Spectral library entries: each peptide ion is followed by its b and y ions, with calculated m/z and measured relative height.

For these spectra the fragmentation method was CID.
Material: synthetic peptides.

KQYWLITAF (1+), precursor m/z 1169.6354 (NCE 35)
606.30: 4 b4+
719.39: 15 b5+
832.47: 57 b6+
933.52: 30 b7+
1004.56: 100 b8+

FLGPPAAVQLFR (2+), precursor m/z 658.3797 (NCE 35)
261.16: 8 b2+
318.18: 3 b3+
322.19: 7 y2+
415.23: 2 b4+
435.27: 6 y3+
451.27: 6 y8++
499.79: 97 y9++
528.30: 100 y10++
563.33: 12 y4+
583.32: 6 b6+
584.85: 7 y11++
662.40: 6 y5+
733.44: 13 y6+
753.43: 6 b8+
804.47: 4 y7+
881.49: 5 b9+
901.53: 32 y8+
994.57: 4 b10+
998.58: 9 y9+
1055.60: 55 y10+
1141.64: 4 b11+

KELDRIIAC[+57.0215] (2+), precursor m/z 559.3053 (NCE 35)
179.05: 35 y1+
250.09: 46 y2+
258.14: 5 b2+
363.17: 6 y3+
371.23: 4 b3+
378.22: 4 b6++
434.77: 17 b7++
470.28: 64 b8++
476.25: 3 y4+
486.26: 19 b4+
632.35: 35 y5+
642.36: 9 b5+
747.38: 24 y6+
755.44: 17 b6+
860.47: 84 y7+
868.53: 75 b7+
939.56: 64 b8+
989.51: 100 y8+

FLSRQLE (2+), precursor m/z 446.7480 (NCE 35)
148.06: 8 y1+
261.16: 29 b2+
316.68: 2 b5++
348.19: 2 b3+
373.22: 15 b6++
389.20: 2 y3+
504.29: 2 b4+
545.30: 3 y4+
632.34: 100 y5+
745.44: 28 b6+

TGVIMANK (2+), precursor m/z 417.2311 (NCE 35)
147.11: 3 y1+
159.08: 13 b2+
258.14: 37 b3+
261.16: 4 y2+
288.66: 8 y5++
332.19: 12 y3+
338.20: 9 y6++
366.71: 4 y7++
371.23: 15 b4+
463.23: 37 y4+
502.27: 12 b5+
573.31: 5 b6+
576.32: 100 y5+
675.39: 26 y6+
687.35: 3 b7+
732.41: 5 y7+